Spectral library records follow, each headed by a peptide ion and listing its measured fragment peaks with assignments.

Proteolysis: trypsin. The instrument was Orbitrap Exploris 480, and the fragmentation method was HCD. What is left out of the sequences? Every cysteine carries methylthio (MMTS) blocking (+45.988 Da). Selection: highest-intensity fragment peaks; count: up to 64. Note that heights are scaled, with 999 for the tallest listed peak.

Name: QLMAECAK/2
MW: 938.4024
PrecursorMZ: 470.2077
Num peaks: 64
110.071 141
120.081 107
129.102 457 y1-H2O
130.086 254 y1-NH3
131.081 105
136.075 80
141.066 30
145.097 26
147.112 474 y1
157.097 250
159.076 76
173.092 34
173.128 84
175.120 48
182.129 30
183.149 136
196.144 80
197.128 84
201.088 26
201.123 33 y2-NH3
205.100 181
211.143 41
214.154 40 a2
215.139 24
218.150 28 y2
224.138 48 b2-H2O
228.171 43
233.095 30
237.123 33
244.165 144
246.181 383
261.156 81
272.172 124
333.155 30
356.164 30 b3-NH3
367.145 44 y3
374.237 28
409.231 52
456.235 34
461.203 86 parent-H2O^2+
467.239 47
484.745 51
487.880 65
488.872 52
496.186 51 y4
541.284 33
546.287 48
567.225 119 y5
578.328 50
580.322 55
613.317 26
623.367 77
659.371 34
670.333 23
678.322 75
688.373 30
689.366 80
695.350 999
698.264 88 y6
705.856 48
706.382 62
774.400 52
794.420 93
968.469 36
Match confidence: 0.99

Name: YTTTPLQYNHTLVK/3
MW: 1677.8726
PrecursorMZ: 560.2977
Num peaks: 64
110.071 43 H immonium
120.080 71
129.066 57
129.102 229 y1-H2O
130.086 174 y1-NH3
136.075 999 Y immonium
147.112 320 y1
157.097 31
171.150 37
175.106 31
175.120 37
183.149 89
185.091 50
192.101 167
195.075 80
200.140 39
201.124 33
203.102 45
211.143 60
212.103 63
213.087 83
218.150 327
230.113 91
233.127 67
237.123 152 a2
240.098 97
241.081 92
246.181 56 y2
247.108 40 b2-H2O
258.108 106
265.118 95 b2
293.113 100
331.234 117
339.202 32 int(PLQ)
371.192 31
404.144 57
421.170 82
432.744 41
444.317 92
524.876 64
532.204 37
533.186 41
534.251 50
542.884 53
552.290 490
554.366 30
555.347 53
558.310 33 y9^2+
572.375 137
606.840 206 y10^2+
660.260 130
661.242 47
683.414 67
701.417 205
773.345 162
774.323 50
860.448 35
864.481 268
874.468 63 y7
886.432 91
957.472 32
993.508 50
1002.533 68 y8
1212.684 65 y10
Match confidence: 0.99

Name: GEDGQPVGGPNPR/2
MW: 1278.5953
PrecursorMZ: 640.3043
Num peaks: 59
120.081 261
129.066 25
141.066 42
147.076 21
157.061 24
159.076 89 a2
169.133 33 int(PV-CO)
173.056 53 int(DG)
175.071 29
175.119 34 y1
181.060 21
186.088 35 int(GQ)
187.072 144 b2
190.083 102
190.605 20
197.128 24 int(PV)
207.113 113
217.097 70
235.107 44
244.091 25
272.173 43 y2
283.104 46
284.087 29 b3-H2O
301.115 95 int(DGQ)
302.100 60 b3
304.129 43
340.120 24
341.109 25 b4-H2O
358.139 54
359.120 48 b4
369.915 21
376.147 68
394.134 22
397.220 76 y8^2+
458.189 23
469.170 51 b5-H2O
470.151 25 b5-NH3
483.266 35 y4
484.261 29
487.179 34 b5
520.249 77
540.290 39 y5
563.249 92
564.260 32
597.310 258 y6
683.307 41 b7
696.374 45 y7
726.322 24
740.334 62
776.412 41 y8-NH3
783.348 84
793.431 999 y8
827.365 44
870.378 63
957.406 78
967.489 39
984.417 27
1044.421 106
1131.461 48
Match confidence: 0.99

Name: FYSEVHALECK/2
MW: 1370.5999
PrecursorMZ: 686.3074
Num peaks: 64
110.071 176 H immonium
120.081 999 F immonium
120.092 33
127.087 39
129.102 127 y1-H2O
130.086 57 y1-NH3
136.075 672 Y immonium
147.113 110 y1
157.133 47
175.119 95
187.144 34
191.118 85
212.104 60
217.082 63 int(SE)
219.113 98
283.143 656 a2
296.109 225 y2
306.159 189
311.139 143 b2
314.170 33 int(ALE)
316.149 32 int(SEV)
362.134 40
373.670 35 y6^2+
380.157 57 b3-H2O
398.172 50 b3
407.141 45 y3-H2O
425.150 43 y3
440.260 76
451.229 61 int(HALE)
453.209 65 int(SEVH)
524.246 102
531.243 76 y9^2+
538.236 76 y4
583.339 39
609.272 164 y5
612.777 67 y10^2+
628.844 55
637.333 103
649.789 76
650.772 55
667.795 263
668.786 175
720.390 58
729.400 36
730.406 45
746.331 262 y6
763.341 41 b6
766.375 114
815.423 49
834.378 37 b7
845.405 122 y7
866.460 39
867.470 49
868.468 54
929.447 34 b8-H2O
947.463 31 b8
974.447 71 y8
1038.573 33
1043.476 33 y9-H2O
1061.472 450 y9
1066.554 119
1076.496 38 b9
1224.541 63 y10
1268.688 37
Match confidence: 0.99